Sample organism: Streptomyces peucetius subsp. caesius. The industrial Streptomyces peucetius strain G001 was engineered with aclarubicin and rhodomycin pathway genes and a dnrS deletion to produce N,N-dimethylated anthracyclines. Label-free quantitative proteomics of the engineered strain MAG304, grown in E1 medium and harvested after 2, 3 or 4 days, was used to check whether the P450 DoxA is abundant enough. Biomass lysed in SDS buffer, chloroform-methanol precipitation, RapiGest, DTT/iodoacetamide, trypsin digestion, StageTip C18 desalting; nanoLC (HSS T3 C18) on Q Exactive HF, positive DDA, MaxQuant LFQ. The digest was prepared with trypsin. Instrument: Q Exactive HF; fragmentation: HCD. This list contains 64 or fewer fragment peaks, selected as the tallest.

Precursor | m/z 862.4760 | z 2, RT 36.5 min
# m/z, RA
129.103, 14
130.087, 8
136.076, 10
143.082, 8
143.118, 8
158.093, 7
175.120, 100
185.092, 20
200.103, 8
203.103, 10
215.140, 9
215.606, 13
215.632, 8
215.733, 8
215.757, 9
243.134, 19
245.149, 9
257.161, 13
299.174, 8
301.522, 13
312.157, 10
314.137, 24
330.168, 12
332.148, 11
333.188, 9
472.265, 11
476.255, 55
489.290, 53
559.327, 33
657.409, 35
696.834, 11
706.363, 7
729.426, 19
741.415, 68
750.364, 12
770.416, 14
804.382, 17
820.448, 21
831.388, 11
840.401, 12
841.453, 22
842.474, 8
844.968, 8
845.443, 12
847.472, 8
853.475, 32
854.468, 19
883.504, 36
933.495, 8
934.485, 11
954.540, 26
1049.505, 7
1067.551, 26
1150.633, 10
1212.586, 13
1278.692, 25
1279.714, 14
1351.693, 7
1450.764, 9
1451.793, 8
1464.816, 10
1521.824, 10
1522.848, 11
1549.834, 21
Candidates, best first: {"IESVGAGRAPEGLGGVVR": 0.90}
Modified residues: none; Calculated mass: 1722.9377 Da; Explained intensity: 46%; Cleavages seen: 8 of 17
Annotation: y1 175.120; y16++ 741.415; y9 883.504; y7 657.409; precursor-H2O++ 853.475; y10 954.540; b11 1067.551; y14-NH3 1278.692; b9 841.453; b17 1549.834; b2 243.134; b8 770.416; y2-NH3 257.161; b3 330.168; y12-NH3 1150.633; b3-H2O 312.157; y16-NH3 1464.816; a2 215.140; b16 1450.764; b15 1351.693; y1-NH3 158.093